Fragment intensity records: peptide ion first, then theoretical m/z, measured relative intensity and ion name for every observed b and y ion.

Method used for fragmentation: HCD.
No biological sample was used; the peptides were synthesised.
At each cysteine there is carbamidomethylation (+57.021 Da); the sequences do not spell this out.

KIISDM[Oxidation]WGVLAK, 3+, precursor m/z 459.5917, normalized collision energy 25
147.113 19 y_1
215.655 1 y_4++
218.150 18 y_2
242.186 7 b_2
244.166 2 y_5++
331.234 25 y_3
337.205 4 y_6++
352.686 8 b_6++
355.270 16 b_3
410.723 9 y_7++
430.302 20 y_4
442.302 3 b_4
468.236 2 y_8++
474.236 4 b_8++
487.324 100 y_5
511.752 5 y_9++
523.771 1 b_9++
557.329 48 b_5
568.294 1 y_10++
673.403 58 y_6
704.365 37 b_6
820.439 3 y_7
890.444 1 b_7
947.466 5 b_8
1046.534 4 b_9

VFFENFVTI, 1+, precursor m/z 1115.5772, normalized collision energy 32
247.144 100 b_2
394.213 32 b_3
523.255 22 b_4
637.298 41 b_5
784.366 42 b_6

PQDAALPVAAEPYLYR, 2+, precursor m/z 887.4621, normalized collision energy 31
175.119 2 y_1
226.119 15 b_2
338.182 1 y_2
341.146 24 b_3
412.183 13 b_4
451.266 1 y_3
483.220 23 b_5
589.814 1 y_10++
596.304 17 b_6
646.356 1 y_11++
693.357 1 b_7
711.382 10 y_5
792.425 1 b_8
840.425 3 y_6
863.462 1 b_9
911.462 5 y_7
934.499 1 b_10
982.499 7 y_8
1063.542 1 b_11
1081.568 3 y_9
1160.595 1 b_12
1178.620 100 y_10
1291.704 13 y_11
1362.742 6 y_12
1433.779 3 y_13
1548.806 6 y_14